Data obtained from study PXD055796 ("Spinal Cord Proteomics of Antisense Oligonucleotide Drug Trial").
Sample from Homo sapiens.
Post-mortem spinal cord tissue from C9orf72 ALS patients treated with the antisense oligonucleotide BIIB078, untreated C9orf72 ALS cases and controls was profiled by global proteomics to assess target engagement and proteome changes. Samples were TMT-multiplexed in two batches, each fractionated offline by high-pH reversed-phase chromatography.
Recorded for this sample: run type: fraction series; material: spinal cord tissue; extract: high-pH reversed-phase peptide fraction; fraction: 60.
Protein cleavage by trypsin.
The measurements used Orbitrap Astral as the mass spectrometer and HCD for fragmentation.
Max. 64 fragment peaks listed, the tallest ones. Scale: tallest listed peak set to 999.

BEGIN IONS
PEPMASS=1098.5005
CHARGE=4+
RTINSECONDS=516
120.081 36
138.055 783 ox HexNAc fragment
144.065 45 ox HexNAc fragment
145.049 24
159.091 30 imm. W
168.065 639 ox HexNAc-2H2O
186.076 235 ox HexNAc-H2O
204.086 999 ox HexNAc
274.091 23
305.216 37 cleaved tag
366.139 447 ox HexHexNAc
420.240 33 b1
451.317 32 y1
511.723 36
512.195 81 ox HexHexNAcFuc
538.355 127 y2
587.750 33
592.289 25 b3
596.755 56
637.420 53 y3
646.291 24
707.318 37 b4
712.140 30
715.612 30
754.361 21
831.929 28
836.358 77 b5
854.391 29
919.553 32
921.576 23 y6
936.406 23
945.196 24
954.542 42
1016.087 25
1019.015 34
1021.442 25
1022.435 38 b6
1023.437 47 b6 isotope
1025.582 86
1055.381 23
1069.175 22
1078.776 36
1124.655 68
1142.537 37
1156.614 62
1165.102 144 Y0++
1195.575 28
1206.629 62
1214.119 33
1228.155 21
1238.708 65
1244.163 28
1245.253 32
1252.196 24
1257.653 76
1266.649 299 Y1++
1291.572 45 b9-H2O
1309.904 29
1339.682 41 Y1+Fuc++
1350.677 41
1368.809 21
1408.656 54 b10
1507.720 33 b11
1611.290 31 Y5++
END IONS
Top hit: [TMTpro]-DGDDEWTSVVVANVSK[TMTpro] with an N-glycan of about 2061 Da, composition not settled, taking the precursor as the M+1 isotope peak
Match confidence: probable, 90%
Runners-up: none found